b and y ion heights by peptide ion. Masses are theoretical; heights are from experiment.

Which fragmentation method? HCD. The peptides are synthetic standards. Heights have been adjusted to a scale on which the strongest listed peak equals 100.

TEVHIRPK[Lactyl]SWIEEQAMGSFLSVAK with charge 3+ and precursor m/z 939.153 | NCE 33
939.497 Th, 100 "y_9"
938.981 Th, 46 "b_15(2+)"
808.456 Th, 42 "y_8"
1010.534 Th, 37 "y_10"
774.912 Th, 35 "b_12(2+)"
231.098 Th, 34 "b_2"
653.849 Th, 32 "b_10(2+)"
839.433 Th, 31 "b_13(2+)"
404.250 Th, 24 "y_4"
467.225 Th, 23 "b_4"
903.463 Th, 23 "b_14(2+)"
1306.690 Th, 23 "b_10"
147.113 Th, 20 "y_1"
218.150 Th, 19 "y_2"
710.391 Th, 19 "b_11(2+)"
560.809 Th, 19 "b_9(2+)"
736.410 Th, 18 "b_6"
1267.635 Th, 18 "y_12"
1396.678 Th, 16 "y_13"
1138.593 Th, 16 "y_11"
1419.774 Th, 14 "b_11"
1120.611 Th, 12 "b_9"
580.309 Th, 11 "b_5"
517.334 Th, 11 "y_5"
1243.647 Th, 11 "y_21(2+)"
1548.817 Th, 11 "b_12"
317.218 Th, 10 "y_3"
751.435 Th, 9 "y_7"
664.403 Th, 8 "y_6"
1033.579 Th, 8 "b_8"
1175.117 Th, 7 "y_20(2+)"
1677.859 Th, 7 "b_13"
517.293 Th, 7 "b_8(2+)"
1118.575 Th, 6 "y_19(2+)"
1509.762 Th, 5 "y_14"
1004.501 Th, 5 "b_16(2+)"
1076.528 Th, 4 "b_18(2+)"

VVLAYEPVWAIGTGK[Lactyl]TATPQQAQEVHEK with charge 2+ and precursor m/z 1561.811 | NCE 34
1193.591 Th, 100 "y_10"
312.228 Th, 44 "b_3"
413.214 Th, 39 "y_3"
199.144 Th, 38 "b_2"
383.265 Th, 32 "b_4"
840.421 Th, 24 "y_7"
675.371 Th, 24 "b_6"
1294.639 Th, 23 "y_11"
1365.676 Th, 22 "y_12"
1466.723 Th, 18 "y_13"
1881.930 Th, 18 "y_17"
769.384 Th, 14 "y_6"
512.283 Th, 14 "y_4"
641.325 Th, 13 "y_5"
772.424 Th, 12 "b_7"
546.329 Th, 12 "b_5"
1057.572 Th, 10 "b_9"
1128.609 Th, 9 "b_10"
871.492 Th, 8 "b_8"
1995.014 Th, 7 "y_18"

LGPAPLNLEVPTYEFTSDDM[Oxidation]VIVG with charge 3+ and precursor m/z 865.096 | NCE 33
1004.578 Th, 100 "b_10"
175.108 Th, 57 "y_2"
905.509 Th, 33 "b_9"
1202.678 Th, 21 "b_12"
339.203 Th, 15 "b_4"
663.382 Th, 14 "b_7"
1494.784 Th, 13 "b_14"
268.166 Th, 13 "b_3"
776.466 Th, 12 "b_8"
171.113 Th, 9 "b_2"
436.255 Th, 8 "b_5"
549.340 Th, 8 "b_6"
1365.741 Th, 7 "b_13"
1641.852 Th, 4 "b_15"
1101.630 Th, 4 "b_11"
288.192 Th, 2 "y_3"

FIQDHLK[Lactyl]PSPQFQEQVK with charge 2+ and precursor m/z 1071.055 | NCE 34
1187.605 Th, 100 "y_10"
954.504 Th, 83 "b_7"
641.304 Th, 52 "b_5"
1387.722 Th, 44 "y_11"
754.388 Th, 44 "b_6"
1003.521 Th, 24 "y_8"
778.409 Th, 18 "y_6"
1138.589 Th, 16 "b_9"
246.181 Th, 13 "y_2"
631.341 Th, 12 "y_5"
1090.553 Th, 10 "y_9"
1363.700 Th, 9 "b_11"
694.364 Th, 7 "y_11(2+)"

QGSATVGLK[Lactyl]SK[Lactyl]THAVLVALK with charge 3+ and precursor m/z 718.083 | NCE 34
804.988 Th, 100 "y_14(2+)"
331.234 Th, 61 "y_3"
147.113 Th, 57 "y_1"
1238.747 Th, 53 "y_11"
719.935 Th, 40 "y_12(2+)"
260.197 Th, 39 "y_2"
854.522 Th, 38 "y_15(2+)"
951.599 Th, 28 "y_9"
905.046 Th, 21 "y_16(2+)"
186.087 Th, 21 "b_2"
430.302 Th, 20 "y_4"
1151.715 Th, 20 "y_10"
619.877 Th, 20 "y_11(2+)"
776.477 Th, 19 "y_13(2+)"
850.551 Th, 19 "y_8"
713.492 Th, 18 "y_7"
273.119 Th, 14 "b_3"
543.386 Th, 14 "y_5"
425.779 Th, 14 "y_8(2+)"
642.455 Th, 12 "y_6"
940.564 Th, 10 "y_17(2+)"
1608.968 Th, 10 "y_14"
984.080 Th, 9 "y_18(2+)"
1438.863 Th, 9 "y_12"
476.303 Th, 6 "y_9(2+)"
445.204 Th, 4 "b_5"

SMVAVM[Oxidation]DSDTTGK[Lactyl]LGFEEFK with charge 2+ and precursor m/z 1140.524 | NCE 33
318.148 Th, 100 "b_3"
219.080 Th, 83 "b_2"
756.356 Th, 80 "y_6"
389.185 Th, 60 "b_4"
869.440 Th, 60 "y_7"
1126.578 Th, 40 "y_9"
294.181 Th, 33 "y_2"
1328.673 Th, 25 "y_11"
1227.626 Th, 23 "y_10"
552.266 Th, 20 "y_4"
1530.732 Th, 19 "y_13"
147.113 Th, 18 "y_1"
699.335 Th, 18 "y_5"
423.224 Th, 17 "y_3"
1645.759 Th, 17 "y_14"
1728.782 Th, 15 "b_16"
1069.556 Th, 11 "y_8"
1443.700 Th, 11 "y_12"
488.254 Th, 8 "b_5"
1792.795 Th, 7 "y_15"

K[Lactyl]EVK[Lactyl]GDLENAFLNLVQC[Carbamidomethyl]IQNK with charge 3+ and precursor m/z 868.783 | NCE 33
614.806 Th, 100 "b_10(2+)"
1228.606 Th, 50 "b_10"
429.234 Th, 40 "b_3"
801.399 Th, 38 "b_6"
629.350 Th, 31 "b_4"
1043.526 Th, 31 "b_8"
330.166 Th, 30 "b_2"
914.483 Th, 29 "b_7"
261.156 Th, 28 "y_2"
389.214 Th, 27 "y_3"
502.298 Th, 18 "y_4"
1157.568 Th, 16 "b_9"
579.288 Th, 14 "b_9(2+)"
522.266 Th, 11 "b_8(2+)"
1375.674 Th, 11 "b_11"
858.446 Th, 10 "b_14(2+)"
147.113 Th, 10 "y_1"
686.372 Th, 7 "b_5"
457.745 Th, 7 "b_7(2+)"
688.341 Th, 3 "b_11(2+)"
1488.758 Th, 3 "b_12"
401.203 Th, 3 "b_6(2+)"
1602.801 Th, 2 "b_13"
744.883 Th, 2 "b_12(2+)"
1715.885 Th, 1 "b_14"

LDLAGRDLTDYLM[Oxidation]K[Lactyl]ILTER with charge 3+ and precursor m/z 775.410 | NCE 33
831.493 Th, 100 "y_6"
1070.548 Th, 90 "b_10"
518.293 Th, 84 "y_4"
405.209 Th, 65 "y_3"
631.377 Th, 61 "y_5"
1233.611 Th, 59 "b_11"
175.119 Th, 58 "y_1"
978.529 Th, 54 "y_7"
229.118 Th, 31 "b_2"
1346.695 Th, 30 "b_12"
1493.730 Th, 26 "b_13"
304.162 Th, 19 "y_2"
992.014 Th, 16 "y_16(2+)"
956.496 Th, 14 "y_15(2+)"
741.389 Th, 13 "b_7"
1106.070 Th, 11 "y_18(2+)"
535.777 Th, 10 "b_10(2+)"
854.473 Th, 10 "b_8"
489.768 Th, 9 "y_7(2+)"
416.250 Th, 9 "y_6(2+)"
960.511 Th, 8 "b_16(2+)"
546.310 Th, 7 "y_8(2+)"

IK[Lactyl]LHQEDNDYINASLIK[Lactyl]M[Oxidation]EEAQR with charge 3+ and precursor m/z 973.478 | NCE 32
175.119 Th, 100 "y_1"
583.278 Th, 88 "b_9(2+)"
979.451 Th, 79 "y_7"
813.892 Th, 54 "b_13(2+)"
1165.548 Th, 52 "b_9"
374.215 Th, 50 "y_3"
779.335 Th, 46 "y_6"
1092.535 Th, 44 "y_8"
490.229 Th, 43 "y_7(2+)"
632.300 Th, 40 "y_5"
1328.612 Th, 30 "b_10"
1292.651 Th, 30 "y_10"
1441.696 Th, 27 "b_11"
314.207 Th, 26 "b_2"
303.178 Th, 25 "y_2"
664.810 Th, 24 "b_10(2+)"
778.373 Th, 22 "b_12(2+)"
546.771 Th, 16 "y_8(2+)"
1205.620 Th, 14 "y_9"
503.257 Th, 14 "y_4"
427.292 Th, 13 "b_3"
821.452 Th, 11 "b_6"
1826.892 Th, 10 "b_15"
468.743 Th, 9 "b_7(2+)"
721.352 Th, 9 "b_11(2+)"
682.348 Th, 8 "y_11(2+)"
936.479 Th, 7 "b_7"
1070.550 Th, 7 "b_17(2+)"
603.313 Th, 7 "y_9(2+)"
564.350 Th, 6 "b_4"
1050.521 Th, 6 "b_8"
692.409 Th, 5 "b_5"
1477.732 Th, 5 "y_12"
252.132 Th, 4 "y_4(2+)"
411.229 Th, 4 "b_6(2+)"
646.829 Th, 3 "y_10(2+)"
1363.689 Th, 3 "y_11"
857.408 Th, 3 "b_14(2+)"

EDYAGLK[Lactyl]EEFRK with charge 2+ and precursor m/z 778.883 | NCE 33
245.077 Th, 100 "b_2"
1078.589 Th, 56 "y_8"
147.113 Th, 46 "y_1"
408.140 Th, 46 "b_3"
708.367 Th, 34 "y_5"
908.484 Th, 32 "y_6"
450.282 Th, 25 "y_3"
1149.626 Th, 20 "y_9"
579.325 Th, 15 "y_4"
539.798 Th, 12 "y_8(2+)"
303.214 Th, 11 "y_2"
536.199 Th, 10 "b_5"

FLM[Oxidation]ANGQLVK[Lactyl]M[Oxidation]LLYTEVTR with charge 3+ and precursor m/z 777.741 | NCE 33
768.389 Th, 100 "y_6"
881.473 Th, 61 "y_7"
605.325 Th, 44 "y_5"
994.557 Th, 40 "y_8"
175.119 Th, 33 "y_1"
990.508 Th, 24 "b_9"
504.278 Th, 17 "y_4"
1341.708 Th, 17 "y_10"
1141.592 Th, 16 "y_9"
408.195 Th, 12 "b_3"
891.439 Th, 12 "b_8"
261.160 Th, 11 "b_2"
375.235 Th, 11 "y_3"
276.167 Th, 7 "y_2"
593.275 Th, 7 "b_5"
595.816 Th, 6 "b_10(2+)"
671.358 Th, 6 "y_10(2+)"

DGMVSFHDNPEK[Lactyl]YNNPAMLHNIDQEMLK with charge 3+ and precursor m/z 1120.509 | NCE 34
990.492 Th, 100 "y_8"
1127.551 Th, 97 "y_9"
1229.489 Th, 88 "b_11"
147.113 Th, 76 "y_1"
1003.394 Th, 62 "b_9"
1371.676 Th, 58 "y_11"
304.096 Th, 57 "b_3"
1539.766 Th, 57 "y_13"
763.365 Th, 47 "y_6"
260.197 Th, 45 "y_2"
648.339 Th, 44 "y_5"
1442.713 Th, 44 "y_12"
770.387 Th, 42 "y_13(2+)"